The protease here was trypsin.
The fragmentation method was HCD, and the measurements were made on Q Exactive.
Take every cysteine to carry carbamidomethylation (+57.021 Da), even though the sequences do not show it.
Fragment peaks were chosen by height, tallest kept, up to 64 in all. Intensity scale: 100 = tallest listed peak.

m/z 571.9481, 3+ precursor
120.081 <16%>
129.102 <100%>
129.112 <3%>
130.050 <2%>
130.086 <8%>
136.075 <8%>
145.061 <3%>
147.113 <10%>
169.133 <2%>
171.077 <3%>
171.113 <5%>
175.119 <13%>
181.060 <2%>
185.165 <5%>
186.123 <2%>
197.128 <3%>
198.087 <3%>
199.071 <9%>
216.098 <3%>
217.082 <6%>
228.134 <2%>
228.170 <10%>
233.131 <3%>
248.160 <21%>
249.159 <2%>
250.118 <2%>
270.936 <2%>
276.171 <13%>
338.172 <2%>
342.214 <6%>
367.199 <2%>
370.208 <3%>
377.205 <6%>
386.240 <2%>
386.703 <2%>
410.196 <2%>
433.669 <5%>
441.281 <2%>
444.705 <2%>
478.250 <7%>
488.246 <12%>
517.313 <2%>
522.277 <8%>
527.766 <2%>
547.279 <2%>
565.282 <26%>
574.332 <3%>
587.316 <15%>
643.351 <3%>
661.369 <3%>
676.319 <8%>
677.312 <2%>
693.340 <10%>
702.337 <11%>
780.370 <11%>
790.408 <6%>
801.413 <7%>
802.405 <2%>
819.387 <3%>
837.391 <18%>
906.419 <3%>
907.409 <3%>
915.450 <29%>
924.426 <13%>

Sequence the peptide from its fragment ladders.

The precursor at m/z 571.9481, charge 3+, has a neutral mass of 1712.822 Da.

Reading from the C-terminal end, the y series starts at water plus a proton (19.018):
y1 147.113: +128.095 = K
y2 248.160: +101.047 = T
y3 377.205: +129.045 = E
y4 478.250: +101.045 = T
y5 565.282: +87.032 = S
y6 693.340: +128.058 = Q
y7 780.370: +87.030 = S
y8 837.391: +57.021 = G
y9 924.426: +87.035 = S
Delta mass, final y ion to intact peptide (MH+): 789.40 = a stretch that the mass alone does not identify

With a proton (1.007) as the starting point, the b ladder from the N-terminus reads:
b2 276.171: +275.164 = a mass that would fit F + K
b? 517.313: +241.142 = a mass that would fit L/I + Q
b? 574.332: +57.019 = G
b? 661.369: +87.037 = S
b? 790.408: +129.039 = E

Result: [275.164][241.142]GSESGSQSTETK, incomplete where a mass is shown.

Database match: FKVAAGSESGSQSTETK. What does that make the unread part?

Gap 275.164 -> FK (275.163)
Gap 241.142 -> VAA (241.143)
Total: 1712.822 Da calculated, 1712.822 Da from the precursor.

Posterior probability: 99%
Fragment matches: 120.081 Imm-F; 129.102 y1-H2O; 130.086 y1-NH3; 147.113 y1; 198.087 internal AGS-H2O; 216.098 internal AGS; 248.160 y2; 276.171 b2; 338.172 y6-H2O²⁺; 377.205 y3; 386.703 b8-H2O²⁺; 410.196 y8-H2O²⁺; 478.250 y4; 517.313 b5; 565.282 y5; 574.332 b6; 643.351 b7-H2O; 661.369 b7; 676.319 y6-NH3; 693.340 y6; 780.370 y7; 790.408 b8; 819.387 y8-H2O; 837.391 y8; 906.419 y9-H2O; 924.426 y9